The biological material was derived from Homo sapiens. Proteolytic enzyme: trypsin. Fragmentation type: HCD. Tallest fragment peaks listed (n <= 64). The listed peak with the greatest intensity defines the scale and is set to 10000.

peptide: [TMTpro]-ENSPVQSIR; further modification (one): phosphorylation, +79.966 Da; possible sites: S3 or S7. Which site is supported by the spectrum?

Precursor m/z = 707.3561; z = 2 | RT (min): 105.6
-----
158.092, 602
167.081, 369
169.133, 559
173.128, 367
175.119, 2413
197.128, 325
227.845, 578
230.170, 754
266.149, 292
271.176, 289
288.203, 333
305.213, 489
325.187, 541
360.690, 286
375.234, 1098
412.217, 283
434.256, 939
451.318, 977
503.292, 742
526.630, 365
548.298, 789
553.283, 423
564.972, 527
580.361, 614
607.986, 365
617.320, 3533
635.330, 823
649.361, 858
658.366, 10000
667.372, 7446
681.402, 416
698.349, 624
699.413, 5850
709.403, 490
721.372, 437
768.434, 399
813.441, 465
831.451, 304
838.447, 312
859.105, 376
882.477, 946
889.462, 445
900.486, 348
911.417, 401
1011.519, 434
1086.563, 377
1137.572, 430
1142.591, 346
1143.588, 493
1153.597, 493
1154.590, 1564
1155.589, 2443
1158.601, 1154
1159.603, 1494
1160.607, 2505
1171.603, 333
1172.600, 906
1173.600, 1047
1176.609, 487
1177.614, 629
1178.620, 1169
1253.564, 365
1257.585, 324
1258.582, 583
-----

So it is S3: [TMTpro]-ENS[Phospho]PVQSIR. The signal assigned to y3 at 375.234, y4 at 503.292 and y6 at 699.413 is compatible with S3 and not with S7.

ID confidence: near certain
Assignments: 158.092: y1-NH3 | 169.133: int(PV-CO) | 175.119: y1 | 197.128: int(PV) | 271.176: y2-NH3 | 288.203: y2 | 305.213: intact tag | 325.187: int(PVQ) | 375.234: y3 | 412.217: int(PVQS) | 434.256: b1 | 503.292: y4 | 548.298: b2 | 617.320: b3-H3PO4 | 658.366: precursor-H3PO4^2 | 681.402: y6-H2O | 698.349: precursor-H2O^2 | 699.413: y6 | 768.434: y7-H3PO4 | 813.441: b5-H3PO4 | 882.477: y8-H3PO4 | 911.417: b5